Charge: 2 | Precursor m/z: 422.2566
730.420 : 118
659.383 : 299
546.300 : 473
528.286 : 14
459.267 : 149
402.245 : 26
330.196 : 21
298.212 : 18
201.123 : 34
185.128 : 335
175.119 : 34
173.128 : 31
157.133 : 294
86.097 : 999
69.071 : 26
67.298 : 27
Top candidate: IAISGGGLR [confident]
Modified residues: none
Matched intensity: 98%
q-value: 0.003
Observed mass: 842.499 Da
Order not shown by the fragments: G6-L8
What each peak is: 86.097 is imm. L/I, 157.133 is a2, 173.128 is IS-CO internal, 175.119 is y1, 185.128 is b2, 201.123 is IS internal, 298.212 is b3, 330.196 is y7^2, 402.245 is y4, 459.267 is y5, 528.286 is y6-H2O, 546.300 is y6, 659.383 is y7, 730.420 is y8

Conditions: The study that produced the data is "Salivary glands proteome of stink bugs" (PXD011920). Peptides were generated by digestion with trypsin. Spectra were acquired on Q Exactive Plus.